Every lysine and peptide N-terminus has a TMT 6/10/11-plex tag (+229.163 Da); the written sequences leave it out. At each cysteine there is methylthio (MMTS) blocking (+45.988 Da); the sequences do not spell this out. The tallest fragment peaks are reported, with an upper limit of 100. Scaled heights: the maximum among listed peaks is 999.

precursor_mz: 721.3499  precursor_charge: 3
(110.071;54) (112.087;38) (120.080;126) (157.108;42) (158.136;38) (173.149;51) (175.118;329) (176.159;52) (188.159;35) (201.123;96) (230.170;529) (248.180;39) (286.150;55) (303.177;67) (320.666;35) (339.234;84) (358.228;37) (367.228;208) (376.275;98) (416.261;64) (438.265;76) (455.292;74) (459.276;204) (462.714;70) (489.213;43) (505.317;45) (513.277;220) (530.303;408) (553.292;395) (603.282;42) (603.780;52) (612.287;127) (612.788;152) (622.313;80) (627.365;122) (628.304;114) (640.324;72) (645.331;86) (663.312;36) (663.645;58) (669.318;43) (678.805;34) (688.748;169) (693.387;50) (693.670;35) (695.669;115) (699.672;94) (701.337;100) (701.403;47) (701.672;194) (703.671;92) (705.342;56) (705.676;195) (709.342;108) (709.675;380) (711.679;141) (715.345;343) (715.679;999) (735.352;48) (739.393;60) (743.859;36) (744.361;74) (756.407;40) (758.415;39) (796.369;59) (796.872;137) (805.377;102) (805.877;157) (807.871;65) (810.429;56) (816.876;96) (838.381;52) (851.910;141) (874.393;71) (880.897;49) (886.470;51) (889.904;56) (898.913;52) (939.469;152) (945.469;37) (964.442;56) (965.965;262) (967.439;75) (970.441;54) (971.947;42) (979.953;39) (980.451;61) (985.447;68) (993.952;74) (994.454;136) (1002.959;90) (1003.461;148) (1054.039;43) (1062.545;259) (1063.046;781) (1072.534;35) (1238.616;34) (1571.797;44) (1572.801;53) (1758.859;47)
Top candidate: HADSVAELGEQIDNLQR with a calcium ion in place of two protons (+37.947 Da); the site is not settled
Estimated probability: 90%
Other contenders: none in contention
Peaks accounted for: immonium H at 110.071 | immonium R-NH3 at 112.087 | y1-H2O at 157.108 | y1 at 175.118 | whole tag at 230.170 | y2-NH3 at 286.150 | y2 at 303.177 | b4^2 at 320.666 | a1 at 339.234 | b1 at 367.228 | y3 at 416.261 | b2 at 438.265 | b7^2 at 489.213 | y4-NH3 at 513.277 | y4 at 530.303 | b3 at 553.292 | b4-H2O at 622.313 | y5-NH3 at 628.304 | b4 at 640.324 | y5 at 645.331 | precursor-H2O^3 at 715.345 | precursor-NH3^3 at 715.679 | b5 at 739.393 | y6 at 758.415 | y14-H2O^2 at 796.369 | y14^2 at 805.377 | y14^2+i at 805.877 | b13-H2O^2 at 807.871 | b6 at 810.429 | b13^2 at 816.876 | y7 at 886.470 | y16-NH3^2 at 889.904 | b16^2 at 994.454 | y9 at 1072.534

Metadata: Material from Mus musculus was analysed. Sample details: strain: C57BL/6J; material: quadriceps muscle; extract: TiO2 phosphopeptide enrichment (acetyl-lysine flow-through); sex: female; mixed groups: young, aged, aged + Corylin, pooled reference. Digestion: trypsin. Mass spectrometer used: Orbitrap Fusion Lumos.